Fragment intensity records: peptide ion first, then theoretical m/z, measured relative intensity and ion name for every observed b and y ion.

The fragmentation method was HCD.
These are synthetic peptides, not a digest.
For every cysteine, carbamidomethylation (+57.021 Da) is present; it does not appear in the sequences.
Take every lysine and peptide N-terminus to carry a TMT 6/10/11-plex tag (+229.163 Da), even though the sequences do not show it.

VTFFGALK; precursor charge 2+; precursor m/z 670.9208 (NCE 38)
329.239:100 b1
376.276:100 y1
430.286:60 b2
489.360:36 y2
560.397:12 y3
577.355:36 b3
617.418:60 y4
724.423:20 b4
764.487:35 y5
781.445:15 b5
852.482:19 b6
911.555:13 y6
965.566:8 b7
1012.603:16 y7

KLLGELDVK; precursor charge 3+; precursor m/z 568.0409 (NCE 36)
294.218:31 b1++
350.760:55 b2++
376.276:41 y1
407.302:63 b3++
435.812:23 b4++
475.344:65 y2
500.334:90 b5++
556.876:27 b6++
587.428:9 b1
590.371:47 y3
614.389:100 b7++
663.924:14 b8++
700.512:5 b2
703.455:27 y4
813.596:5 b3
832.498:8 y5
870.618:4 b4
889.519:41 y6
999.660:9 b5
1002.603:13 y7
1112.744:3 b6
1115.687:9 y8
1227.771:12 b7
1326.840:3 b8

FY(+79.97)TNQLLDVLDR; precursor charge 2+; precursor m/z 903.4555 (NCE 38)
175.119:95 y1
290.146:12 y2
377.239:37 b1
403.230:15 y3
502.298:100 y4
617.325:18 y5
620.268:19 b2
730.409:14 y6
835.359:12 b4
843.493:17 y7
963.417:28 b5
971.552:6 y8
1076.502:13 b6
1085.595:6 y9
1189.586:6 b7
1304.613:20 b8

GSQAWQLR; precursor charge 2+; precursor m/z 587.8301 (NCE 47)
175.119:80 y1
287.192:12 b1
288.203:14 y2
374.224:24 b2
416.262:8 y3
502.282:90 b3
573.319:100 b4
602.341:6 y4
673.378:6 y5
759.399:17 b5
801.437:2 y6
887.457:6 b6
888.469:4 y7